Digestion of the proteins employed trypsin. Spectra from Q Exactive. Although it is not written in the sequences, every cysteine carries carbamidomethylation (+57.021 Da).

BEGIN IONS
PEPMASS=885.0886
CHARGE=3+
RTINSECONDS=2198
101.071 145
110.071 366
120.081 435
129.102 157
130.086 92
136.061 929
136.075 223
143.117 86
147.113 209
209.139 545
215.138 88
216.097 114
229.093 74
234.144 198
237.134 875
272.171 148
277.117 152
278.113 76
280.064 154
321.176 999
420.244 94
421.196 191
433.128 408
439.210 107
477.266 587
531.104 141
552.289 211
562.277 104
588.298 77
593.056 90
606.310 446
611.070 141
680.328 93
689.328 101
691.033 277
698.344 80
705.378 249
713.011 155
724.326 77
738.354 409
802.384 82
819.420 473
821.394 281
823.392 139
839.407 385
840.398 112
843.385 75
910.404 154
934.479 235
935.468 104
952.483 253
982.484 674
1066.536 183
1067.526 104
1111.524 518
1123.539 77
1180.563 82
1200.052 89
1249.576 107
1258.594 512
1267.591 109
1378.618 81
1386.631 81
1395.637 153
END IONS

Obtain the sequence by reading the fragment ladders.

Since the precursor at m/z 885.0886 has charge 3+, its neutral mass is 2652.244 Da.

y-ion ladder, read starting at the C-terminus, from H2O plus a proton (19.018):
y1 147.113: +128.095 = K
y2 234.144: +87.031 = S
y3 321.176: +87.032 = S
y4 420.244: +99.068 = V
y5 477.266: +57.022 = G
y6 606.310: +129.044 = E
y7 705.378: +99.068 = V
y8 819.420: +114.042 = N
y9 982.484: +163.064 = Y
y10 1111.524: +129.040 = E
y11 1258.594: +147.070 = F
From the end of the y ladder to the whole peptide (MH+): 1394.66 = a stretch of undetermined residues

b series from the N-terminal end, starting value H+ (1.007):
b2 237.134: +236.127 = tentatively H + V, order unknown
b ion 439.210: +202.076 = tentatively A + M, or D + S, or T + T, order unknown
b ion 552.289: +113.079 = L/I
b ion 738.354: +186.065 = tentatively W, or A + D, or E + G, order unknown
b ion 839.407: +101.053 = T
b ion 952.483: +113.076 = L/I
b ion 1066.536: +114.053 = N
b ion 1123.539: +57.003 = G
b ion 1180.563: +57.024 = G
b ion 1267.591: +87.028 = S

From b 1267.591, y 1258.594 and the neutral mass: 128.07 = Q

From these steps alone: (236.127 Da)(202.076 Da)L(186.065 Da)TLNGGSQFEYNVEGVSSK. Read L as L or I.

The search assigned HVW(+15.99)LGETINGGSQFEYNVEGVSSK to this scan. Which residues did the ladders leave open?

236.127 = HV (calculated 236.127)
202.076 = W(+15.99) (calculated 202.074)
186.065 = GE (calculated 186.064)
Its calculated mass is 2652.246 Da, and the precursor gives 2652.244.

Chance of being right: 90%
Fragment annotation: {"147.113": "y1", "234.144": "y2", "321.176": "y3", "420.244": "y4", "477.266": "y5", "606.310": "y6", "705.378": "y7", "819.420": "y8", "982.484": "y9", "1111.524": "y10", "1258.594": "y11", "1386.631": "y12", "237.134": "b2", "439.210": "b3", "552.289": "b4", "738.354": "b6", "839.407": "b7", "952.483": "b8", "1066.536": "b9", "1123.539": "b10", "562.277": "b10 2+", "1180.563": "b11", "1267.591": "b12", "698.344": "b13 2+", "129.102": "y1-H2O", "130.086": "y1-NH3", "588.298": "y6-H2O", "802.384": "y8-NH3", "1200.052": "y22-H2O 2+", "421.196": "b3-H2O", "821.394": "b7-H2O", "934.479": "b8-H2O", "1249.576": "b12-H2O", "1378.618": "b13-NH3", "689.328": "b13-H2O 2+", "209.139": "a2", "215.138": "internal TI", "216.097": "internal SQ", "229.093": "internal NGG", "277.117": "internal FE", "278.113": "internal YN", "101.071": "Imm-Q", "110.071": "Imm-H", "120.081": "Imm-F", "136.075": "Imm-Y"}